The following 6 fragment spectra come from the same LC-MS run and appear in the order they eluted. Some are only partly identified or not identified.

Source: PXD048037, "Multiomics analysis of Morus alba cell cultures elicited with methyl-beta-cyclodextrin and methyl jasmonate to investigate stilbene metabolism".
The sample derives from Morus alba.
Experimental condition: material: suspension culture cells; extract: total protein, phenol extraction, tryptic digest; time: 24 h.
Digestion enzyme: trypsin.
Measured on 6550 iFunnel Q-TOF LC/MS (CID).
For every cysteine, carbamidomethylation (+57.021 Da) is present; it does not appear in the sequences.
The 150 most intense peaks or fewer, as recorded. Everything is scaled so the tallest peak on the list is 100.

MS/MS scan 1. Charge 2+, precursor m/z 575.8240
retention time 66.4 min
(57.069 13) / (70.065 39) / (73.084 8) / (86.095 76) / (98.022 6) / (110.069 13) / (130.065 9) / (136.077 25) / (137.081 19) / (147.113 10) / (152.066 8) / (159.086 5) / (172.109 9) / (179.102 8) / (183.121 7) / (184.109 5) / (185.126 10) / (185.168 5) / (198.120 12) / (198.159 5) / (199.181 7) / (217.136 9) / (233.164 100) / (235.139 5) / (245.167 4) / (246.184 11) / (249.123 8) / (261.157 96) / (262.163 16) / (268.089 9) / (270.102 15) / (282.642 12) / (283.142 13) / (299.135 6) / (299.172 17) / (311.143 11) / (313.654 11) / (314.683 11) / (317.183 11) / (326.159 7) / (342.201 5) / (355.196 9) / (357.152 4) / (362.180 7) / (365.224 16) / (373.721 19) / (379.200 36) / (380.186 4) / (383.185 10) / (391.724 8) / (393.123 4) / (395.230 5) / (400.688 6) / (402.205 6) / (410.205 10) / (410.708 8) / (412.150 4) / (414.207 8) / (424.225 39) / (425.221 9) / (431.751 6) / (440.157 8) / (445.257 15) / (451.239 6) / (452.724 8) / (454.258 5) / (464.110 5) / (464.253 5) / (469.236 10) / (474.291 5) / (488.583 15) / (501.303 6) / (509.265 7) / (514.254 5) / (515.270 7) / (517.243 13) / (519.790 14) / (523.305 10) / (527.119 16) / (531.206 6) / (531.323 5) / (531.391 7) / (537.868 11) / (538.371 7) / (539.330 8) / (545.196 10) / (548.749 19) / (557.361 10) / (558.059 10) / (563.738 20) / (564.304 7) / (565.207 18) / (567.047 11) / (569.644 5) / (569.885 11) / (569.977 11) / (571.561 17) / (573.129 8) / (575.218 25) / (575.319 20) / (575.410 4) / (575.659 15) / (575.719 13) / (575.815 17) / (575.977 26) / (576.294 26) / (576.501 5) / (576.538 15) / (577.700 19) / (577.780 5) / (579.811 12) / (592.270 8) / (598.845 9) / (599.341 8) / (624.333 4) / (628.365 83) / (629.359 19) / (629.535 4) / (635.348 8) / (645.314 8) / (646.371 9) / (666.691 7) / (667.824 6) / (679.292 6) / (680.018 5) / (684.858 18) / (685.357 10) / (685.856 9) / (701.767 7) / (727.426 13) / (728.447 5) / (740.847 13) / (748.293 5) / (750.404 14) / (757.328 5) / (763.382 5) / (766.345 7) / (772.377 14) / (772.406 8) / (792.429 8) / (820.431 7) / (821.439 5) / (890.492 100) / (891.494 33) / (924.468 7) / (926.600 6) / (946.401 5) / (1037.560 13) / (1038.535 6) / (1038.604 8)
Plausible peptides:
  IFYVPGDIVK | fairly confident
Annotation: y8 890.492, a2 233.164, b2 261.157, y6 628.365, imm L/I 86.095, imm P 70.065, b3 424.225, y8 13C 891.494, imm Y 136.077, b2 13C 262.163, y9 1037.560, y7 727.426, y2 246.184, y6^2+ 314.683, int. FYV 410.205, y1 147.113, y4 474.291

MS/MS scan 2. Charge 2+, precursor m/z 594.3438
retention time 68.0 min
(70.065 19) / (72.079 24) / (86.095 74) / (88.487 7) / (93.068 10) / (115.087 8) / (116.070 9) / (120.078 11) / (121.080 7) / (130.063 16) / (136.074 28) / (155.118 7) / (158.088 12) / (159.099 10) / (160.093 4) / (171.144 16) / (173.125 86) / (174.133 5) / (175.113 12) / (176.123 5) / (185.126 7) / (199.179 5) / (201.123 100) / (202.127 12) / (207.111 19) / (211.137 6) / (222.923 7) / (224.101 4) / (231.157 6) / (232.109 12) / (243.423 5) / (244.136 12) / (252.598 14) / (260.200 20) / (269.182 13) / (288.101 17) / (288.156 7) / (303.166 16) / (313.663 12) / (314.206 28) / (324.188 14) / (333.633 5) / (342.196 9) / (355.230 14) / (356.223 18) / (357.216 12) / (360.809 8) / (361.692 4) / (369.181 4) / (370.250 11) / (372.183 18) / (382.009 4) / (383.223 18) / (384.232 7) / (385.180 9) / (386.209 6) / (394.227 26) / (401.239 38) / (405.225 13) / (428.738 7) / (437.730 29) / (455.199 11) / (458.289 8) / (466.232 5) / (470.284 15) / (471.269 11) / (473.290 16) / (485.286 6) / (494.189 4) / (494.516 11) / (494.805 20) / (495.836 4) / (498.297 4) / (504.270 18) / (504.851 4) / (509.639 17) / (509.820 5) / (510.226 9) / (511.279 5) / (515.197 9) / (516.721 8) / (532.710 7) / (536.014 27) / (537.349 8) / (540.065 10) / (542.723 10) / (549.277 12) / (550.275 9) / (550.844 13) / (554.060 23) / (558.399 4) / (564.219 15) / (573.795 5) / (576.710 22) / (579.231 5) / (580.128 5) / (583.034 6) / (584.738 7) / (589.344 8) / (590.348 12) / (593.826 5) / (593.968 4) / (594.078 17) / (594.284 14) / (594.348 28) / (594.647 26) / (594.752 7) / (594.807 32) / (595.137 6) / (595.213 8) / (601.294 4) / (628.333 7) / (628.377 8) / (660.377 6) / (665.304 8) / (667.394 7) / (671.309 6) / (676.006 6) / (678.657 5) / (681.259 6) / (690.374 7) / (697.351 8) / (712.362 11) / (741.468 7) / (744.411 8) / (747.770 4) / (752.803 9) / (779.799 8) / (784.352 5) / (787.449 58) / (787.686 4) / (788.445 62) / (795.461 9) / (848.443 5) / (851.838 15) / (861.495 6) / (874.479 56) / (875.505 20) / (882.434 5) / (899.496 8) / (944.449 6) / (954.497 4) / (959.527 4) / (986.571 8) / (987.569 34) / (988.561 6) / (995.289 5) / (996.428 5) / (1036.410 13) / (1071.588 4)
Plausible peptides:
  SLLSPTAIMVR | confident
Annotation: b2 201.123, a2 173.125, imm L/I 86.095, y7 787.449, y8 874.479, b4 401.239, y9 987.569, b3 314.206, y7^2+ 394.227, imm V 72.079, imm P 70.065, b4-18 383.223, y3 405.225, b2 13C 202.127, y5 589.344, y8-18^2+ 428.738, y9-18^2+ 485.286, b5 498.297

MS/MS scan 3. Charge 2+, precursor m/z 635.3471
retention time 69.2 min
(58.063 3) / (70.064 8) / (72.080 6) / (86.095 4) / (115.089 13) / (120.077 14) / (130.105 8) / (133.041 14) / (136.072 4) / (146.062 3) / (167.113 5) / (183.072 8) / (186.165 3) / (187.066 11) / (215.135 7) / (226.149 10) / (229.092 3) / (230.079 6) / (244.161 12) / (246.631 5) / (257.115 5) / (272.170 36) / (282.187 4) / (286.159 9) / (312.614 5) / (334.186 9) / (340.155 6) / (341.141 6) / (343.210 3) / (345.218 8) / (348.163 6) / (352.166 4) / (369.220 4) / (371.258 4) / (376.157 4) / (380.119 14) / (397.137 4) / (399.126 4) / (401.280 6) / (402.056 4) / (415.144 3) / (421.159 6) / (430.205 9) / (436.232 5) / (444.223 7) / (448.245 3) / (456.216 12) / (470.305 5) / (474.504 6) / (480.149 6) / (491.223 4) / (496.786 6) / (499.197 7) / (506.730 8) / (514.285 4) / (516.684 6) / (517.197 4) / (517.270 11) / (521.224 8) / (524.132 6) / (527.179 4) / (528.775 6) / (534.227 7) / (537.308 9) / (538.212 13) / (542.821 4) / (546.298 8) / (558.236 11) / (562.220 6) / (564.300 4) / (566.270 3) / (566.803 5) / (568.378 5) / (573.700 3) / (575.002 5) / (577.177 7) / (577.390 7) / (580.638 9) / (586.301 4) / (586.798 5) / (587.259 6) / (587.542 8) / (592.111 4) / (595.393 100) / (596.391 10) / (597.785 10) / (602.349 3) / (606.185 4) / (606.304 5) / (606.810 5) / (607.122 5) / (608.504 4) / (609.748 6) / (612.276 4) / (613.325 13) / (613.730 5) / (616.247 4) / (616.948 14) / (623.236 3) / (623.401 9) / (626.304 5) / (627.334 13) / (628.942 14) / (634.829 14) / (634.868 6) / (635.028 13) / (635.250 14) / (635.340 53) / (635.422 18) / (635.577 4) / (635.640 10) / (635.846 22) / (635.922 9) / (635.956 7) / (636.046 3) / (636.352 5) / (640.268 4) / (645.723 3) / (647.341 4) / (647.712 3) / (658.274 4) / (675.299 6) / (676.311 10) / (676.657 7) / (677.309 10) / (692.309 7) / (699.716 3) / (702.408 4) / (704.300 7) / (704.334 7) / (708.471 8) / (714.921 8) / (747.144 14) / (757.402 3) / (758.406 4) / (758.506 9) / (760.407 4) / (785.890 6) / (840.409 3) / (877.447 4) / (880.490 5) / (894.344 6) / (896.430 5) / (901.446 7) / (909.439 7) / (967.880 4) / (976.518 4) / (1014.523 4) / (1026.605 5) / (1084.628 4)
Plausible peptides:
  ADGGNFIPIIPR | fairly confident
Annotation: y5 595.393, y2 272.170, imm F 120.077, y5 13C 596.391, imm P 70.064, y6 708.471, a6 534.227, b6 562.220, b7 675.299, y9 1026.605, b5-18 397.137, b7-17 658.274, int. GGNF 376.157, imm L/I 86.095, int. GGN 229.092

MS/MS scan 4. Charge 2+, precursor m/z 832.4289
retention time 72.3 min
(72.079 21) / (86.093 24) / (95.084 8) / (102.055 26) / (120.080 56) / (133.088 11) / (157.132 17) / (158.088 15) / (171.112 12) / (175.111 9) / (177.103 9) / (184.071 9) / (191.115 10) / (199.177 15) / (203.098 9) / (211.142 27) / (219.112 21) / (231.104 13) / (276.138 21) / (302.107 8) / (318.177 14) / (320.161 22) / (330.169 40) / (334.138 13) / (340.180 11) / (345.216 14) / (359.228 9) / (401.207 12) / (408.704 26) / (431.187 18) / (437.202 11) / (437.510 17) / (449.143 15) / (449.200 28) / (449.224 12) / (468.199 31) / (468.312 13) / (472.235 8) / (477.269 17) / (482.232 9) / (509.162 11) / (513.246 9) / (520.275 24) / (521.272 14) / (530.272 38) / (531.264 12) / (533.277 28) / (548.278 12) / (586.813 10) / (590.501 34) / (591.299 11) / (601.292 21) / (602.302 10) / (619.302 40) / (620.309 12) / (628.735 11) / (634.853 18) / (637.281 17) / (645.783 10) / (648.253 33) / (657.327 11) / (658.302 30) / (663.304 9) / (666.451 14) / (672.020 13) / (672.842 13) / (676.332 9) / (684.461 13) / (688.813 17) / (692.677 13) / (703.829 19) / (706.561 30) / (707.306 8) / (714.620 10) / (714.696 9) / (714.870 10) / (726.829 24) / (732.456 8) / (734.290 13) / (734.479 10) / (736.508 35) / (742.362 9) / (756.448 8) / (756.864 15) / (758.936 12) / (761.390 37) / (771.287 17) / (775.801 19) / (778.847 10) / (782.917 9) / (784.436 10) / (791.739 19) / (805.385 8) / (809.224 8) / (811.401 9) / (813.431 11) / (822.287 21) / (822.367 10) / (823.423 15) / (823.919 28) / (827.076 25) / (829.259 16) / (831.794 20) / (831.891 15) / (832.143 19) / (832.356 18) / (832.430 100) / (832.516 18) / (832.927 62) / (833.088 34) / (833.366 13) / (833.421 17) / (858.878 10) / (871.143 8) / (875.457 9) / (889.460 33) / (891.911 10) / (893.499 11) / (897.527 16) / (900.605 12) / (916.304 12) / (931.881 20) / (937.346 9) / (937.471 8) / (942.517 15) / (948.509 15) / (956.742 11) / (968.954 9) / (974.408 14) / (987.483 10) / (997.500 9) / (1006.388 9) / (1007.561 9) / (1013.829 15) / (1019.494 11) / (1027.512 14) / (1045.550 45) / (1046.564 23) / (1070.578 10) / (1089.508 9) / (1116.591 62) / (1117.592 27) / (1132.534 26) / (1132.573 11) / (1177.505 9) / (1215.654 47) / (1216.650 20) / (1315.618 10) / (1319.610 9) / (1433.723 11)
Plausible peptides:
  FATEVAGVQDLGMLGR | confident
Annotation: precursor^2+ 832.430, y11 1116.591, precursor^2+ 13C 832.927, imm F 120.080, y12 1215.654, y10 1045.550, b6 619.302, y7 761.390, y8 889.460, y5 533.277, b4 449.200, precursor-17^2+ 823.919, y11 13C 1117.592, imm E 102.055, a5 520.275, b3 320.161, imm V 72.079, b2 219.112, b6-18 601.292, y12 13C 1216.650, b4-18 431.187, precursor-18^2+ 823.423, y13^2+ 672.842, b5 548.278, b6 13C 620.309, a2 191.115, y14-17^2+ 714.870, b13 1319.610, b7 676.332

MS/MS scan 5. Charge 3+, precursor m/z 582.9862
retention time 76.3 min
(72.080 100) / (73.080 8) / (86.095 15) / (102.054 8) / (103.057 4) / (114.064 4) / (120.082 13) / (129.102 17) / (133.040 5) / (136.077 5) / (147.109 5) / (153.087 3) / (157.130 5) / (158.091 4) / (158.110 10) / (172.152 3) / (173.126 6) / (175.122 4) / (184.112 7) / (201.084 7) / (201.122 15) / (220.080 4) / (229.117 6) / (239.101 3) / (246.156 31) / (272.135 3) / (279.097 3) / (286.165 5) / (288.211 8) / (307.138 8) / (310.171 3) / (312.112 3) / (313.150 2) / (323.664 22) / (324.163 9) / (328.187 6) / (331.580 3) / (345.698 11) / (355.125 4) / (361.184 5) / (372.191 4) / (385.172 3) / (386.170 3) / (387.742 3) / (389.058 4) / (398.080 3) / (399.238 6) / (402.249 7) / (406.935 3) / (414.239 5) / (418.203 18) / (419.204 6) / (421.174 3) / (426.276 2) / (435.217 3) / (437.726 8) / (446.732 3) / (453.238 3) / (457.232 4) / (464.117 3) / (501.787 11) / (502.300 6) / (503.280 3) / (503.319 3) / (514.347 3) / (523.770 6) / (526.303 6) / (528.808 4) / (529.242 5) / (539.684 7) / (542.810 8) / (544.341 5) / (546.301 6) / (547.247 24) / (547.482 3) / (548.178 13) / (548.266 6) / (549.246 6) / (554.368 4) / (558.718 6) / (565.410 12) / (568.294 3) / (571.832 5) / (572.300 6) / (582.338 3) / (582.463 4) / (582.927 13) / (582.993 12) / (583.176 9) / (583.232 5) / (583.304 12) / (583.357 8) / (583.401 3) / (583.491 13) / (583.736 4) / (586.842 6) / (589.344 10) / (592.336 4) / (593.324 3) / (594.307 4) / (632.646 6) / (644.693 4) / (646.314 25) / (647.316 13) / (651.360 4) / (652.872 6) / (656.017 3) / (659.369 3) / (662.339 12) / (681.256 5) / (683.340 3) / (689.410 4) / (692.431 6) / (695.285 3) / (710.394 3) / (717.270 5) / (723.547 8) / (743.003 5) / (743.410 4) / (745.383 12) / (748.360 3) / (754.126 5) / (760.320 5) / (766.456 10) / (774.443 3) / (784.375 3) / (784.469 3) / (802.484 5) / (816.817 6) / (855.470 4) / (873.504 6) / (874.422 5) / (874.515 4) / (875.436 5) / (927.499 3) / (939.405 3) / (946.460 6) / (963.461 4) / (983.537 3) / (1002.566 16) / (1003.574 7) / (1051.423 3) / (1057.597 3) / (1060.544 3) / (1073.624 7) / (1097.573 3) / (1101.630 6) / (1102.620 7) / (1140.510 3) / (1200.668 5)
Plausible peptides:
  ADFIQAVERSIAGIEK | leaning
Annotation: imm V 72.080, b6 646.314, y1-18 129.102, y9 1002.566, imm L/I 86.095, b6 13C 647.316, imm F 120.082, b7 745.383, y9^2+ 501.787, y10-17^2+ 542.810, imm E 102.054, y9 13C 1003.574, y10 1101.630, y11^2+ 586.842, y8 873.504, b8 874.422

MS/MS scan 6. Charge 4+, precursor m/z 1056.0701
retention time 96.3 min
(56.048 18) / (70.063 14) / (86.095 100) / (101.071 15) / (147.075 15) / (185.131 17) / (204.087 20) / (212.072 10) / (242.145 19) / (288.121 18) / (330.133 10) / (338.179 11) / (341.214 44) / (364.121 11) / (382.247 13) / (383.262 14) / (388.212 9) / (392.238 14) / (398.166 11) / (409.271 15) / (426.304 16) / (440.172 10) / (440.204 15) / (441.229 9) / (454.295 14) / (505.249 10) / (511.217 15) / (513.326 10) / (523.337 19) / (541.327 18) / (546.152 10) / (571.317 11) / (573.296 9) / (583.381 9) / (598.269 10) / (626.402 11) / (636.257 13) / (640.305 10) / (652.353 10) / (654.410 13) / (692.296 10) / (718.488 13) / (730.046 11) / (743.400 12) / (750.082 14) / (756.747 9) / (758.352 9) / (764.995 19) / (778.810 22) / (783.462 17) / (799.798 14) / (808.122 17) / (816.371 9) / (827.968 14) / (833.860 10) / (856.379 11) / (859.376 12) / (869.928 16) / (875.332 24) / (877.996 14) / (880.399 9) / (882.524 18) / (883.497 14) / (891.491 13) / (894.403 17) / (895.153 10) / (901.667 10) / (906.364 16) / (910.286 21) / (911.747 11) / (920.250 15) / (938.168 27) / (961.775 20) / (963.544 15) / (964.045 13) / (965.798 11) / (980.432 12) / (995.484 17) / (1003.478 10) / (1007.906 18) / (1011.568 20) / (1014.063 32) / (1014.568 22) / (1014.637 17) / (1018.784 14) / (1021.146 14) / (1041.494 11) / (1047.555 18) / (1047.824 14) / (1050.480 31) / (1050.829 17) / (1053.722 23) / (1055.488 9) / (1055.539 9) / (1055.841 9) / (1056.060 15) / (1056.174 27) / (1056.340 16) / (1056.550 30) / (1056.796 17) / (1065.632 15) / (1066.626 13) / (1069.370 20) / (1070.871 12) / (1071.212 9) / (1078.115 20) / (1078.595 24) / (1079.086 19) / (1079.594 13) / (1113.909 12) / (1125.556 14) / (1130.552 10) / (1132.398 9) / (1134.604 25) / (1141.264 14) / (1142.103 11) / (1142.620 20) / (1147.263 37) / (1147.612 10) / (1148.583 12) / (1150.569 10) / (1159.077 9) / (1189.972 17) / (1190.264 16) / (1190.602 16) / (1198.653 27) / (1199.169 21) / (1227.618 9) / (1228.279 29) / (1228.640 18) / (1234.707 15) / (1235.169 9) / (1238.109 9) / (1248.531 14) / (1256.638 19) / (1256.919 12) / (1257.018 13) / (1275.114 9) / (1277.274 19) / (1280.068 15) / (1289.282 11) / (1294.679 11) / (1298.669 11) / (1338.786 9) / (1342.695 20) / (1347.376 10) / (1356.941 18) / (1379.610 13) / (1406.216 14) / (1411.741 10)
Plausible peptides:
  IAGVLSLEVEDGNLQSEALQQTGSQLAMHVVAAKPQFLTK | fairly confident
Annotation: imm L/I 86.095, b4 341.214, y19^2+ 1014.063, y22^2+ 1198.653, y19^2+ 13C 1014.568, b10 1011.568, y35^3+ 1256.638, b3 242.145, b6 541.327, b9 882.524, b8 783.462, b2 185.131, a5 426.304, precursor^4+ 1056.060, y18^2+ 963.544, imm Q 101.071, imm P 70.063, y26^2+ 1406.216, b5 454.295, b7 654.410, y18^2+ 13C 964.045, y16^2+ 891.491, y31^3+ 1113.909, y30^3+ 1070.871, y24^2+ 1298.669, y21^2+ 1142.103, y25^3+ 895.153, y34^3+ 1227.618, y30^3+ 13C 1071.212, y12 1338.786